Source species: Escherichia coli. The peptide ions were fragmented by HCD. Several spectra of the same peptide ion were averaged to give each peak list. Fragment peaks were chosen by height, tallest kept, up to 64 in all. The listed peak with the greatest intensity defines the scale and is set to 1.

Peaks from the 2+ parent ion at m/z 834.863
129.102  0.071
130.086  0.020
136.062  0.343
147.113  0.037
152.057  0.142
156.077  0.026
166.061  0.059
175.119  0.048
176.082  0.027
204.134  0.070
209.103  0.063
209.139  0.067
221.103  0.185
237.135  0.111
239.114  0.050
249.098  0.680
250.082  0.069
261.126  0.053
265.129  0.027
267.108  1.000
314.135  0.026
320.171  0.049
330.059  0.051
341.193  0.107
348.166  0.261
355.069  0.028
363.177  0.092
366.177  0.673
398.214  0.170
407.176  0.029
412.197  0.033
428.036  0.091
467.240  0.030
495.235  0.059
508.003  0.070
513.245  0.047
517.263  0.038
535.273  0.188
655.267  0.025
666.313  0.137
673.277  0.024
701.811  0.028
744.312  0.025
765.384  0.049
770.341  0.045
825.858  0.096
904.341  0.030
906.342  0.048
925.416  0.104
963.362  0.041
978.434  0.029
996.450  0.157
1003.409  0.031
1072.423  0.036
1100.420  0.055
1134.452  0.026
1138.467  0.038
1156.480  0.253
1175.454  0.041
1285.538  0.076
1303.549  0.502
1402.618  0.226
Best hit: EHVFC[Carbamidomethyl]AC[Carbamidomethyl]VMHGHGK (0.99)
Modified residues: carbamidomethylation on C5 and carbamidomethylation on C7
Formula: C70H105N23O19S3
Order not fixed by the main ion series: none
Assigned peaks:
y1+	147.113
y2+	204.134
y3+	341.193
y4+	398.214
y5+	535.273
y6+	666.313
y7+	765.384
y8+	925.416
y9+	996.450
y10+	1156.480
y11+	1303.549
y12+	1402.618
y12++	701.811
y13++	770.341
b2+	267.108
b3+	366.177
b4+	513.245
b5+	673.277
b6+	744.312
b7+	904.341
b8+	1003.409
b9+	1134.452
y1-H2O+	129.102
y1-NH3+	130.086
b2-H2O+	249.098
b3-H2O+	348.166
b4-H2O+	495.235
b5-H2O+	655.267
a2+	239.114
precursor-H2O++	825.858
internal HV-CO	209.139
internal HV	237.135
internal VFC[Carbamidomethyl]	407.176